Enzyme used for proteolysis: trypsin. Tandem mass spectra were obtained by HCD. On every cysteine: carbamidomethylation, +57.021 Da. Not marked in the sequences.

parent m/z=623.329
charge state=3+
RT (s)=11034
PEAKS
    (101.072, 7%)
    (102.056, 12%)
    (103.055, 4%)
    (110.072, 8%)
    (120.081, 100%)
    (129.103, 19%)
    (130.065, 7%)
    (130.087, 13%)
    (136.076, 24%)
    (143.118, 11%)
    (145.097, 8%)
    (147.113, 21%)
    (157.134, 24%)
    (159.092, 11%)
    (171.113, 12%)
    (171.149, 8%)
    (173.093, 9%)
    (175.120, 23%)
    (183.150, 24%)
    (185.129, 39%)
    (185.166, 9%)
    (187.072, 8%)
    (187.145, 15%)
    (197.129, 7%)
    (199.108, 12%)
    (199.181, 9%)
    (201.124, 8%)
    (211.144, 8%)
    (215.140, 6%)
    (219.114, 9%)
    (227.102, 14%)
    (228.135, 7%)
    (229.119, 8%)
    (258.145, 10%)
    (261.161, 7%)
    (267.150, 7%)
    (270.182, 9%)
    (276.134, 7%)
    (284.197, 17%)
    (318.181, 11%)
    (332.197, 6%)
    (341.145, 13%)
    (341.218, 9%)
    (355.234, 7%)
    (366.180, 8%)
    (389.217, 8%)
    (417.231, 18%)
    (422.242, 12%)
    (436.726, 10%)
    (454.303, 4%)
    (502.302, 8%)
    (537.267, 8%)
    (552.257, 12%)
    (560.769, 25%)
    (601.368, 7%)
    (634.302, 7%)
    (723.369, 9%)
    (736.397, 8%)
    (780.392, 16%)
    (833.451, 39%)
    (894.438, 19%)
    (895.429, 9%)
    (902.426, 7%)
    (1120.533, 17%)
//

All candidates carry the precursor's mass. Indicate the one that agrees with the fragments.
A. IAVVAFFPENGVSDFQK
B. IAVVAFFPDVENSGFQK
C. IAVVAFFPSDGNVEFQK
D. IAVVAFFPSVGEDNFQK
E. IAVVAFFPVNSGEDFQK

The answer is A. b and y ions that find a matching peak: 13 for A, 9 for B, 9 for C, 9 for D and 10 for E.

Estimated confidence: 0.99
Fragment annotation:
101.072,Imm-Q
102.056,Imm-E
120.081,Imm-F
129.103,y1-H2O
130.087,y1-NH3
143.118,int AV-CO
147.113,y1
157.134,a2
171.113,int AV
185.129,b2
199.108,int PE-CO
219.114,int AF
227.102,int PE
258.145,y2-NH3
270.182,int AVV
276.134,int FQ
284.197,b3
318.181,int VAF
341.145,int PEN
341.218,int AVVA
366.180,int AFF
422.242,y3
454.303,b5
537.267,y4
552.257,y10-NH3(2+)
560.769,y10(2+)
601.368,b6
634.302,y11(2+)
723.369,y6
780.392,y7
894.438,y8
1120.533,y10